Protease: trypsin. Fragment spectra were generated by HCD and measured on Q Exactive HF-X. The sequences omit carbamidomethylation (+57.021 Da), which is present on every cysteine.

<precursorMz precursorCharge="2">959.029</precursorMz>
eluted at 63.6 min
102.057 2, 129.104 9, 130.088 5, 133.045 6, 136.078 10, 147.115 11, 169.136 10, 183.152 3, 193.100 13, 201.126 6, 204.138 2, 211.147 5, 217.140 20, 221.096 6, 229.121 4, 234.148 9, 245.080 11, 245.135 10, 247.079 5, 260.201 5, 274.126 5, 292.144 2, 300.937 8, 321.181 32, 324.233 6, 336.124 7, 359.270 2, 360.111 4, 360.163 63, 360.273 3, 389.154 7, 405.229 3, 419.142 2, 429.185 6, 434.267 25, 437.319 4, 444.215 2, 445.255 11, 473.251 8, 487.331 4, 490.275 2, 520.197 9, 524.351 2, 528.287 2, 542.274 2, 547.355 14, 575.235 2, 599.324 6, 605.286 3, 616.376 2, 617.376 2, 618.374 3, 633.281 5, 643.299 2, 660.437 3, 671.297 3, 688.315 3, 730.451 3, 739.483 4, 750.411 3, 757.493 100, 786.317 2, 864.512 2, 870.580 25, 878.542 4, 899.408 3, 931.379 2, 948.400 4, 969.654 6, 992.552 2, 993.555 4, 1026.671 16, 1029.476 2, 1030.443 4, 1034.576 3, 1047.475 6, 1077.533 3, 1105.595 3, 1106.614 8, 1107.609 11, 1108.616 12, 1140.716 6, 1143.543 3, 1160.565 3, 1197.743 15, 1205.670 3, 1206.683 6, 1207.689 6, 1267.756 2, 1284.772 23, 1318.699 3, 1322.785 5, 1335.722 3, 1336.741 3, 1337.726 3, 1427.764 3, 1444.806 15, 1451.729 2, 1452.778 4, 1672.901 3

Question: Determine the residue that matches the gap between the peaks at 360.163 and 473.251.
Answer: Gap of 113.088 observed, consistent with residue mass 113.084 for leucine or isoleucine (L/I).

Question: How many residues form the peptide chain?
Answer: Residue count: 18.

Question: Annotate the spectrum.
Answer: 129.104 = y1-H2O, 130.088 = y1-NH3, 133.045 = Imm-C(cam), 147.115 = y1, 183.152 = int. IP-CO, 201.126 = int. LS, 211.147 = int. IP, 217.140 = a2, 229.121 = int. DL, 234.148 = y2, 245.135 = b2, 247.079 = int. MD, 274.126 = int. LC, 321.181 = y3, 324.233 = int. IPL, 360.163 = b3, 389.154 = int. DLC, 419.142 = int. CSGN, 434.267 = y4, 437.319 = int. IPLL, 445.255 = a4, 473.251 = b4, 520.197 = int. MDLC, 524.351 = int. PLLLS, 547.355 = y5, 605.286 = a5, 633.281 = b5, 660.437 = y6, 739.483 = y7-H2O, 757.493 = y7, 870.580 = y8, 931.379 = b9-NH3, 948.400 = b9, 969.654 = y9, 1026.671 = y10, 1030.443 = b10-NH3, 1047.475 = b10, 1140.716 = y11, 1143.543 = b11-NH3, 1160.565 = b11, 1197.743 = y12, 1267.756 = y13-NH3, 1284.772 = y13, 1427.764 = y14-NH3, 1444.806 = y14

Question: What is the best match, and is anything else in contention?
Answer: IMDLCSGNGVIPLLLSSK (0.99)

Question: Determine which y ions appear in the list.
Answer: y1, y2, y3, y4, y5, y6, y7, y8, y9, y10, y11, y12, y13 and y14.

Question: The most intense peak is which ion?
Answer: m/z 757.493 is identified as y7, representing the last 7 residues (PLLLSSK), charge 1+.